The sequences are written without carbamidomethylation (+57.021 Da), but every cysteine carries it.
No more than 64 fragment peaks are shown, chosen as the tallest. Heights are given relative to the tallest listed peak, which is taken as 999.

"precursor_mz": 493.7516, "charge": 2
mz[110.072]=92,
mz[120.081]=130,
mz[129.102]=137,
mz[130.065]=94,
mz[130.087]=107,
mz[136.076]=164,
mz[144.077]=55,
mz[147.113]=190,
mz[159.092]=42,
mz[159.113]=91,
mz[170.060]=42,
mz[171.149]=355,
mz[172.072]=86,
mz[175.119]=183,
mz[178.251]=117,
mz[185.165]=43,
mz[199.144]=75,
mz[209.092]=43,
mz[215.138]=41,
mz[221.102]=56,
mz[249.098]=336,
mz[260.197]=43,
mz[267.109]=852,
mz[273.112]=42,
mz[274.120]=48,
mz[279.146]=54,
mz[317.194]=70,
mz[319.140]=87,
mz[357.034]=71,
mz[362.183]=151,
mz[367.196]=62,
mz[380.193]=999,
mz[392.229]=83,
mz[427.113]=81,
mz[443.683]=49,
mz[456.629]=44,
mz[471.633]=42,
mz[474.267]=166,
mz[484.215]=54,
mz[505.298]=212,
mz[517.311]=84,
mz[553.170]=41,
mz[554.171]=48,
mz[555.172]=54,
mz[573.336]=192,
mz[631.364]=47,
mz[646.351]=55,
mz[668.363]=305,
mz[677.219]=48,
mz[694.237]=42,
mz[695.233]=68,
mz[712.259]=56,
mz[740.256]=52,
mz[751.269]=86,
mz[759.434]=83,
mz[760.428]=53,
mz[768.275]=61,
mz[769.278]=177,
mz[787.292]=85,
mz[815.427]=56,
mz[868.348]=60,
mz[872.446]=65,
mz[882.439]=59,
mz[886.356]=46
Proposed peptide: NGFYGTSIK
Certainty: 99%
Other possibilities: none
Chemical formula: C45H67N11O14
Precursor mass error: +1.8 ppm
Matched intensity: 21%
Backbone bonds with an ion: 6 of 8
Precursor neutral mass: 985.489 Da
Residues whose order the peaks leave open: G5-S7
Peak identities:
mz[110.072]=92 none,
mz[120.081]=130 imm F,
mz[129.102]=137 y1-18,
mz[130.065]=94 none,
mz[130.087]=107 y1-17,
mz[136.076]=164 imm Y,
mz[144.077]=55 a2,
mz[147.113]=190 y1,
mz[159.092]=42 none,
mz[159.113]=91 none,
mz[170.060]=42 none,
mz[171.149]=355 none,
mz[172.072]=86 b2,
mz[175.119]=183 none,
mz[178.251]=117 none,
mz[185.165]=43 none,
mz[199.144]=75 none,
mz[209.092]=43 none,
mz[215.138]=41 none,
mz[221.102]=56 none,
mz[249.098]=336 none,
mz[260.197]=43 y2,
mz[267.109]=852 none,
mz[273.112]=42 none,
mz[274.120]=48 none,
mz[279.146]=54 none,
mz[317.194]=70 none,
mz[319.140]=87 b3,
mz[357.034]=71 none,
mz[362.183]=151 none,
mz[367.196]=62 none,
mz[380.193]=999 none,
mz[392.229]=83 none,
mz[427.113]=81 none,
mz[443.683]=49 none,
mz[456.629]=44 none,
mz[471.633]=42 none,
mz[474.267]=166 none,
mz[484.215]=54 none,
mz[505.298]=212 y5,
mz[517.311]=84 none,
mz[553.170]=41 none,
mz[554.171]=48 none,
mz[555.172]=54 none,
mz[573.336]=192 none,
mz[631.364]=47 none,
mz[646.351]=55 none,
mz[668.363]=305 y6,
mz[677.219]=48 none,
mz[694.237]=42 none,
mz[695.233]=68 none,
mz[712.259]=56 none,
mz[740.256]=52 none,
mz[751.269]=86 none,
mz[759.434]=83 none,
mz[760.428]=53 none,
mz[768.275]=61 none,
mz[769.278]=177 none,
mz[787.292]=85 none,
mz[815.427]=56 y7,
mz[868.348]=60 none,
mz[872.446]=65 y8,
mz[882.439]=59 none,
mz[886.356]=46 none

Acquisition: organism=Moorella thermoacetica ATCC 39073. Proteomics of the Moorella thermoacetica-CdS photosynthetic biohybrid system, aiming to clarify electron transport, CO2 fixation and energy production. Recorded for this sample: strain: ATCC 39073. Digestion enzyme: trypsin. MS instrument: Orbitrap Fusion Lumos | fragmentation: HCD.